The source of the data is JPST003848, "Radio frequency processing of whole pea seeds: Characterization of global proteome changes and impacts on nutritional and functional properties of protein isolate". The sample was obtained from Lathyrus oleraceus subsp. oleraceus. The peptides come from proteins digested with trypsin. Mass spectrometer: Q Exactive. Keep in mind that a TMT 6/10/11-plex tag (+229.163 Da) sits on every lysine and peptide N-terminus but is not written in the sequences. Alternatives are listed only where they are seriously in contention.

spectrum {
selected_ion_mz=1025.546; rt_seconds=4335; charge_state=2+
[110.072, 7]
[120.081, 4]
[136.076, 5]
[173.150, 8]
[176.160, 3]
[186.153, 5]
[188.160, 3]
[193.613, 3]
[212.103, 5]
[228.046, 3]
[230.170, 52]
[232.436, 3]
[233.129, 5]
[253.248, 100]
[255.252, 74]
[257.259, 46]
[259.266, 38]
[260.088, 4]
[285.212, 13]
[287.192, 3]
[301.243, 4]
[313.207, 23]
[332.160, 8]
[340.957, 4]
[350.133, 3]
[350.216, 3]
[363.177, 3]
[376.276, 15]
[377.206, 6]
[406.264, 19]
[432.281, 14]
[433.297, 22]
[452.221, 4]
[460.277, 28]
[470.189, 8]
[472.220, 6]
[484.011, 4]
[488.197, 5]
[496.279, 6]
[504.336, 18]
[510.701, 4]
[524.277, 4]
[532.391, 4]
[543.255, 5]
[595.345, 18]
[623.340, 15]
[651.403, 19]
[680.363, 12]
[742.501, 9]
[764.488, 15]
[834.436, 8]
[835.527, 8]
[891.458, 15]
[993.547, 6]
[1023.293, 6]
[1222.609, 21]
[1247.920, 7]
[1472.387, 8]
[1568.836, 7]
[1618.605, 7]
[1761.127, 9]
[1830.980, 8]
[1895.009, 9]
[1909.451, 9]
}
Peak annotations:
120.081: imm F
136.076: imm Y
230.170: tag ion
376.276: y1
377.206: b1
433.297: y2
460.277: b2-CH4SO
496.279: a2
504.336: y3
524.277: b2
623.340: b3-CH4SO
651.403: y4
680.363: b4-CH4SO
764.488: y5
834.436: b6-CH4SO
835.527: y6
891.458: b7-CH4SO
993.547: p-CH4SO^2
1222.609: b10-CH4SO
Interpretation: M(+15.99)FYGPGGPYALFAGK
P(correct): 90%
PTMs: oxidation on M1 | Formula: C93[13C]8H146N18[15N]2O23S | Explained intensity: 34% | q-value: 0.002 | Protein's organism: Pisum sativum | Order taken from the database: Y3-Y9